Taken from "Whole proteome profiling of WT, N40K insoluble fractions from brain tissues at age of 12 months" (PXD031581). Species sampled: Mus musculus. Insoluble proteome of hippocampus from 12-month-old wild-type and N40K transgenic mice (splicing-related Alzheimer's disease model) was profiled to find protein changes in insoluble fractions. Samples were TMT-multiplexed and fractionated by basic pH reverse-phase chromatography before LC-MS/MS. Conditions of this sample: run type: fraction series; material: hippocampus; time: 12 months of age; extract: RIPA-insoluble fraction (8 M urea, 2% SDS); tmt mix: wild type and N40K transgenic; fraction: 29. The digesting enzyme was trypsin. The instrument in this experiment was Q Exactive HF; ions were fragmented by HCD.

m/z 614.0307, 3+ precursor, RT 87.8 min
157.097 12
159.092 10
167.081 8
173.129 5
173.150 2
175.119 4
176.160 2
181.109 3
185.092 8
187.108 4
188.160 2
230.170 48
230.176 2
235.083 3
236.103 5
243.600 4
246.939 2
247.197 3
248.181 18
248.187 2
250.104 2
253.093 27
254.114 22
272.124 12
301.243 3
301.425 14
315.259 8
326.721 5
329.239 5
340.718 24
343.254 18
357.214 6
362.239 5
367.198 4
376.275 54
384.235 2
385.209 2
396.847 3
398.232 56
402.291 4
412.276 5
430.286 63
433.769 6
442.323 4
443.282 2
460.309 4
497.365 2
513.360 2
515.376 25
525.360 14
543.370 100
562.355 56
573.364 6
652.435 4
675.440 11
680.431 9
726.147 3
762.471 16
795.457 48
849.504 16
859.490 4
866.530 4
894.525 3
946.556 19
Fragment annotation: 157.097 -> internal PS-CO, 159.092 -> W immonium, 167.081 -> internal PS-H2O, 185.092 -> internal PS, 230.170 -> intact tag, 253.093 -> internal HD, 254.114 -> internal PSS-H2O, 272.124 -> internal PSS, 315.259 -> a1, 340.718 -> b4++, 343.254 -> b1, 376.275 -> y1, 385.209 -> internal PSSL, 398.232 -> b5++, 402.291 -> a2, 412.276 -> b2-H2O, 430.286 -> b2, 515.376 -> a3, 525.360 -> b3-H2O, 543.370 -> b3, 562.355 -> y2, 652.435 -> a4, 675.440 -> y3, 680.431 -> b4, 762.471 -> y4, 795.457 -> b5, 849.504 -> y5, 866.530 -> a6, 894.525 -> b6, 946.556 -> y6
Peptide candidates: {"[+229.1629]-LSIHDVPSSLWK[+229.1629]": "confident"}
Modified residues: a TMT 6/10/11-plex tag on the N-terminus and a TMT 6/10/11-plex tag on K12; Molecular formula: C80[13C]8H140N18[15N]2O22; Calculated monoisotopic mass: 1839.0660 Da; Precursor error: +2.3 ppm; Cleavages seen: 11 of 11; Source protein: Netrin receptor UNC5A (Unc5a, Q8K1S4); Protein's organism: Mus musculus